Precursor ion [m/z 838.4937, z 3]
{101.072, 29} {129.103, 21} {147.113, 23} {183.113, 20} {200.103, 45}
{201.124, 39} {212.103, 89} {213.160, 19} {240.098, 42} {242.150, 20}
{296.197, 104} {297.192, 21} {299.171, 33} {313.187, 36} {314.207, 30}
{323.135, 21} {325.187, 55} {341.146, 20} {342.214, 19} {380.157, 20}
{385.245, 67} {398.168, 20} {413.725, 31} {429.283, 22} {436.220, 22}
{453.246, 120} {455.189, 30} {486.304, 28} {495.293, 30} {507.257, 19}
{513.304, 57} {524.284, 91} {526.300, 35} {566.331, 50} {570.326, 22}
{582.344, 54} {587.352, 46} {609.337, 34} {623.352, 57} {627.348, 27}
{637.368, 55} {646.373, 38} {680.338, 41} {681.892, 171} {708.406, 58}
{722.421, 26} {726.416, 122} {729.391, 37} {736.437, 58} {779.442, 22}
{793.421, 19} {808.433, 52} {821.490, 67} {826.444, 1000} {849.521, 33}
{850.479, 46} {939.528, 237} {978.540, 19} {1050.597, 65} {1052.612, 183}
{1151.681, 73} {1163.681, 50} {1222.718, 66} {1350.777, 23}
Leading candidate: VTIAQGGVLPNIQAVLLPKKTESH
Posterior probability: 0.99
Mods: none; Intensity explained: 75%; Neutral mass: 2512.459 Da
What each peak is:
{101.072, 29}(imm(Q)) {129.103, 21}(?) {147.113, 23}(?) {183.113, 20}(b2-H2O) {200.103, 45}(AQ internal)
{201.124, 39}(b2) {212.103, 89}(PN internal) {213.160, 19}(VL internal) {240.098, 42}(?) {242.150, 20}(IQ internal)
{296.197, 104}(b3-H2O) {297.192, 21}(?) {299.171, 33}(QAV internal) {313.187, 36}(IAQ internal) {314.207, 30}(b3)
{323.135, 21}(?) {325.187, 55}(LPN internal) {341.146, 20}(?) {342.214, 19}(?) {380.157, 20}(?)
{385.245, 67}(b4) {398.168, 20}(?) {413.725, 31}(y7 2+) {429.283, 22}(?) {436.220, 22}(?)
{453.246, 120}(PNIQ internal) {455.189, 30}(y4-H2O) {486.304, 28}(?) {495.293, 30}(b5-H2O) {507.257, 19}(?)
{513.304, 57}(b5) {524.284, 91}(PNIQA internal) {526.300, 35}(?) {566.331, 50}(?) {570.326, 22}(b6)
{582.344, 54}(?) {587.352, 46}(?) {609.337, 34}(b7-H2O) {623.352, 57}(PNIQAV internal) {627.348, 27}(b7)
{637.368, 55}(?) {646.373, 38}(?) {680.338, 41}(?) {681.892, 171}(?) {708.406, 58}(b8-H2O)
{722.421, 26}(?) {726.416, 122}(b8) {729.391, 37}(y6) {736.437, 58}(?) {779.442, 22}(?)
{793.421, 19}(?) {808.433, 52}(y7-H2O) {821.490, 67}(b9-H2O) {826.444, 1000}(y7) {849.521, 33}(?)
{850.479, 46}(?) {939.528, 237}(y8) {978.540, 19}(?) {1050.597, 65}(b11) {1052.612, 183}(y9)
{1151.681, 73}(y10) {1163.681, 50}(b12) {1222.718, 66}(y11) {1350.777, 23}(y12)

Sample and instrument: In terms of species, the sample is from Homo sapiens. The sample: strain: U2OS; material: cells; method: Q Exactive HF; fraction: F4. Acquired with HCD fragmentation.